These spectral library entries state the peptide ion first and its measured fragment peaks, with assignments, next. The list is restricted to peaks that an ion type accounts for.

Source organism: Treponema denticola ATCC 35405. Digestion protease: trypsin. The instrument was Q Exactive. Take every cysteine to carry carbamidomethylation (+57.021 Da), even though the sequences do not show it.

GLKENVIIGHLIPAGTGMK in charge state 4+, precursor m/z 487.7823
129.102 = 100 "y(1)-H2O"
130.086 = 34 "y(1)-NH3"
141.102 = 16 "b(3)-H2O²⁺"
143.118 = 24 "a(2)"
147.113 = 50 "y(1)"
226.119 = 12 "internal PAG"
278.153 = 10 "y(2)"
308.171 = 87 "internal IGH"
331.170 = 19 "y(7)²⁺"
335.174 = 21 "y(3)"
384.187 = 8 "internal PAGTG"
410.241 = 10 "b(4)-H2O"
421.256 = 41 "internal IIGH"
428.250 = 13 "b(4)"
436.223 = 10 "y(4)"
493.243 = 38 "y(5)"
515.229 = 10 "internal PAGTGM"
531.308 = 11 "b(10)²⁺"
542.293 = 29 "b(5)"
564.281 = 23 "y(6)"
641.361 = 36 "b(6)"
643.320 = 16 "y(7)-H2O"
661.333 = 90 "y(7)"
754.445 = 14 "b(7)"
774.416 = 25 "y(8)"
887.504 = 15 "y(9)"
924.546 = 13 "b(9)"
Certainty: firm, 99%

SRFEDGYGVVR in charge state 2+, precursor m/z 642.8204
120.081 = 20 "immonium F"
129.102 = 13 "internal GV-CO"
136.076 = 12 "immonium Y"
157.097 = 3 "internal GV"
158.092 = 14 "y(1)-NH3"
175.119 = 58 "y(1)"
227.114 = 58 "b(2)-NH3"
244.141 = 17 "b(2)"
249.123 = 5 "internal FE-CO"
257.161 = 16 "y(2)-NH3"
274.188 = 6 "y(2)"
277.118 = 5 "internal FE"
278.113 = 7 "internal GYG"
363.214 = 3 "a(3)"
374.181 = 9 "b(3)-NH3"
377.182 = 5 "internal GYGV"
391.208 = 3 "b(3)"
413.251 = 3 "y(4)-NH3"
430.277 = 6 "y(4)"
492.259 = 11 "a(4)"
520.252 = 20 "b(4)"
590.793 = 7 "y(10)-NH3²⁺"
593.341 = 4 "y(5)"
633.337 = 3 "y(6)-NH3"
633.813 = 5 "p-H2O²⁺"
635.278 = 73 "b(5)"
650.362 = 100 "y(6)"
692.297 = 6 "b(6)"
747.382 = 5 "y(7)-H2O"
748.365 = 5 "y(7)-NH3"
765.388 = 33 "y(7)"
894.431 = 15 "y(8)"
912.384 = 25 "b(8)"
983.460 = 17 "a(9)"
1011.456 = 16 "b(9)"
1041.501 = 21 "y(9)"
1082.532 = 9 "a(10)"
1110.519 = 6 "b(10)"
Certainty: firm, 99%

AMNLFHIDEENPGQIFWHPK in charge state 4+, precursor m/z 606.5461
120.081 = 80 "immonium F"
129.102 = 45 "y(1)-H2O"
130.086 = 10 "y(1)-NH3"
147.113 = 20 "y(1)"
159.092 = 26 "immonium W"
175.090 = 100 "a(2)"
203.085 = 28 "b(2)"
226.155 = 15 "y(2)-H2O"
244.165 = 67 "y(2)"
283.140 = 61 "internal PGQ"
317.127 = 15 "b(3)"
363.214 = 13 "y(3)-H2O"
366.176 = 12 "internal HID"
375.201 = 9 "internal NLF"
381.224 = 36 "y(3)"
398.219 = 19 "internal LFH"
471.214 = 49 "internal FWH"
512.260 = 26 "internal NLFH"
555.298 = 8 "y(9)²⁺"
567.305 = 19 "y(4)"
584.297 = 12 "internal IFWH"
714.370 = 37 "y(5)"
827.452 = 26 "y(6)"
1012.536 = 14 "y(8)"
1200.533 = 8 "b(10)"
Certainty: firm, 99%

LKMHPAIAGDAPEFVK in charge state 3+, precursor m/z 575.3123
120.081 = 29 "immonium F"
129.102 = 100 "y(1)-H2O"
130.086 = 21 "y(1)-NH3"
147.113 = 30 "y(1)"
242.186 = 5 "b(2)"
244.093 = 13 "internal AGD"
246.181 = 10 "y(2)"
282.180 = 9 "internal PAI"
298.140 = 6 "internal APE"
304.172 = 8 "b(5)²⁺"
310.176 = 13 "y(5)²⁺"
339.691 = 24 "b(6)²⁺"
353.218 = 5 "internal PAIA"
374.171 = 39 "internal PEF"
393.250 = 23 "y(3)"
397.202 = 9 "internal KMH"
437.194 = 6 "internal MHPA"
473.239 = 12 "internal PEFV"
482.291 = 11 "a(4)"
510.286 = 28 "b(4)"
525.268 = 5 "internal PAIAGD"
619.345 = 41 "y(5)"
650.382 = 7 "a(6)"
678.380 = 21 "b(6)"
690.380 = 22 "y(6)"
805.408 = 5 "y(7)"
933.466 = 16 "y(9)"
1214.636 = 6 "y(12)"
Certainty: firm, 99%